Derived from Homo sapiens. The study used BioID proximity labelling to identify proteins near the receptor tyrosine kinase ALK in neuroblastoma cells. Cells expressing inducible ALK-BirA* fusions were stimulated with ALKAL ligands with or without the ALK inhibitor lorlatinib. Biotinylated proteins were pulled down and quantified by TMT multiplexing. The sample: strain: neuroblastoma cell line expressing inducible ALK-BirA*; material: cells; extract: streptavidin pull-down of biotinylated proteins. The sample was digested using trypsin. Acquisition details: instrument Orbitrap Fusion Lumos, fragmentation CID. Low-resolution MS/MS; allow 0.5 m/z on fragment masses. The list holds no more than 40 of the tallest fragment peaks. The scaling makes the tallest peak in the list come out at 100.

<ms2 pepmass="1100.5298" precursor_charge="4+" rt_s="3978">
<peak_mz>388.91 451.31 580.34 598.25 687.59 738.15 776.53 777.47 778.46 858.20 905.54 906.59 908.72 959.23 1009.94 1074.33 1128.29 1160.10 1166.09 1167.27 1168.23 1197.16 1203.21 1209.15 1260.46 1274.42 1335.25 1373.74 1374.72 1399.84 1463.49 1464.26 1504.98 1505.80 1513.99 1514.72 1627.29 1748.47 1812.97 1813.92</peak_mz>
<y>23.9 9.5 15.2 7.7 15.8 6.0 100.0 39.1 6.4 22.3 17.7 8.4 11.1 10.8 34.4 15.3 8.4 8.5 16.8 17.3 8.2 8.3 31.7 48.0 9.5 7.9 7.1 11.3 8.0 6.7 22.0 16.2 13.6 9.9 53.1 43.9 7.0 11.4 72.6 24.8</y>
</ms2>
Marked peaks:
388.91  y4++
451.31  y1
580.34  y2
687.59  y9++
738.15  y10++
776.53  y4
777.47  y4 isotope
858.20  b14++
905.54  y5
906.59  y5 isotope
908.72  b15++
959.23  b16++
1009.94  b17++
1074.33  b18++
1167.27  b20++
1260.46  b22++
1373.74  y9
1374.72  y9 isotope
1399.84  y22++
1463.49  b25++
1504.98  b26-H2O++ or b26-NH3++
1513.99  b26++
Suggested sequence: EVTK(tmtpro)GPAESPDEGITTTEGEGEC(mmts)EQTPEELEPVEK(tmtpro)
Confidence: probable
Mods: a TMTpro tag on K4, methylthio (MMTS) blocking on C23 and a TMTpro tag on K35
Formula: C172[13C]14H298N40[15N]4O73S2
Precursor error: +3.4 ppm
Explained intensity: 58%
Bonds covered: 14 of 34
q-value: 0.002
Taxon: Homo sapiens
Neutral mass: 4398.090 Da
Order not shown by the fragments: E1-G13, G19-E20, G21-E22, C23-Q25, P27-L30, P32-V33